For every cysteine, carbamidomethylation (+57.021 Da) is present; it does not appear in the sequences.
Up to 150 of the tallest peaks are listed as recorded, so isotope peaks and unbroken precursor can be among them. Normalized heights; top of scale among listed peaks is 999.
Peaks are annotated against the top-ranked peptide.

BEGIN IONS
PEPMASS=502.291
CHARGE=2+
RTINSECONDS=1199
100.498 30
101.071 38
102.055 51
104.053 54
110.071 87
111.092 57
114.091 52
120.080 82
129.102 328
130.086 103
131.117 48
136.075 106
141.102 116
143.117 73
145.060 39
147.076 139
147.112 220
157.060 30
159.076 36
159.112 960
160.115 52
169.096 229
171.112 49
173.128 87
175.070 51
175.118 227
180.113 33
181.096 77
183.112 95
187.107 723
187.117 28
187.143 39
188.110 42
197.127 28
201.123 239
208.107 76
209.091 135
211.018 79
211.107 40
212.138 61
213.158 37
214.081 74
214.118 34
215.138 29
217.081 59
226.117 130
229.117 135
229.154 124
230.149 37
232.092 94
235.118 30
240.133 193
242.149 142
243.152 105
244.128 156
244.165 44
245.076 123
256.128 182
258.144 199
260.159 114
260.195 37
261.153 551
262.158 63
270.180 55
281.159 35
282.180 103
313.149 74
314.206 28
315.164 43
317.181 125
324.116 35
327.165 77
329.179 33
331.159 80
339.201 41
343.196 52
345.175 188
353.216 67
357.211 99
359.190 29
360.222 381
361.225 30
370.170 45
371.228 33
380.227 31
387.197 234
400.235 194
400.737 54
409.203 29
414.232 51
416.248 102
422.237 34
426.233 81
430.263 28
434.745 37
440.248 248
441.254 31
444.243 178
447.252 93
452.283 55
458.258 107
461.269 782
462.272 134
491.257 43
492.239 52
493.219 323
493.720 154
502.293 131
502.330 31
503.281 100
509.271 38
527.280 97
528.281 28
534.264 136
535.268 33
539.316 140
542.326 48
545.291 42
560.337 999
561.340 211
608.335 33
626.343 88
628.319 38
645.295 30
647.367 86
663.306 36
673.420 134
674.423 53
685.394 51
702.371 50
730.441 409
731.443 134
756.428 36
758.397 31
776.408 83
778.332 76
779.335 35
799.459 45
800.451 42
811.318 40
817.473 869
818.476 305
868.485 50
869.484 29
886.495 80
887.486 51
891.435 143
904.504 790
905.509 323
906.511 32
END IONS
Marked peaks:
* 147.112 = y1
* 261.153 = y2
* 360.222 = y3
* 461.269 = y4
* 560.337 = y5
* 673.420 = y6
* 730.441 = y7
* 817.473 = y8
* 904.504 = y9
* 187.107 = b2
* 331.159 = b4
* 444.243 = b5
* 129.102 = y1-H2O
* 130.086 = y1-NH3
* 244.128 = y2-NH3
* 343.196 = y3-NH3
* 542.326 = y5-H2O
* 357.211 = y7-NH3++
* 799.459 = y8-H2O
* 800.451 = y8-NH3
* 400.235 = y8-H2O++
* 886.495 = y9-H2O
* 887.486 = y9-NH3
* 169.096 = b2-H2O
* 256.128 = b3-H2O
* 313.149 = b4-H2O
* 426.233 = b5-H2O
* 626.343 = b7-H2O
* 159.112 = a2
* 416.248 = a5
* 502.293 = precursor++
* 143.117 = int(GI-CO)
* 145.060 = int(SG)
* 147.076 = int(SS-CO)
* 157.060 = int(SS-H2O)
* 171.112 = int(GI)
* 173.128 = int(VT-CO)
* 175.070 = int(SS)
* 183.112 = int(VT-H2O)
* 201.123 = int(VT)
* 213.158 = int(IV)
* 214.081 = int(SSG-H2O)
* 214.118 = int(VN)
* 232.092 = int(SSG)
* 240.133 = int(SGI-H2O)
* 258.144 = int(SGI)
* 270.180 = int(GIV)
* 314.206 = int(IVT)
* 315.164 = int(TVN)
* 345.175 = int(SSGI)
* 371.228 = int(GIVT)
* 414.232 = int(VTVN)
* 160.115 = a2 isotope
* 188.110 = b2 isotope
* 262.158 = y2 isotope
* 361.225 = y3 isotope
* 400.737 = y8-H2O++ isotope
* 462.272 = y4 isotope
* 561.340 = y5 isotope
* 674.423 = y6 isotope
* 731.443 = y7 isotope
* 818.476 = y8 isotope
* 905.509 = y9 isotope
* 906.511 = y9 2nd isotope
Top hit: VSSGIVTVNK (99%)
Molecular formula: C43H78N12O15
Bonds covered: 9 of 9
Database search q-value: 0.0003
Residues the ladder does not order: none

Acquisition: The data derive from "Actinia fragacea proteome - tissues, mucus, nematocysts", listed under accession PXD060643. Biological source: Actinia fragacea. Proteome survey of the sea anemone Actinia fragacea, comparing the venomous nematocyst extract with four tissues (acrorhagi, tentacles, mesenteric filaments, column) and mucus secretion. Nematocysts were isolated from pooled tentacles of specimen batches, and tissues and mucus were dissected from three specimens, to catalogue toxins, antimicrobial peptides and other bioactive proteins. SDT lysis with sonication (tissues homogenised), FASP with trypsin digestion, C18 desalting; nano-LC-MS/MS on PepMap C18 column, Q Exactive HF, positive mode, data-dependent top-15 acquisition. Sample details: extract: SDT buffer protein extract, trypsin digest. Protease used: trypsin. Instrument = Q Exactive HF; fragmentation = HCD.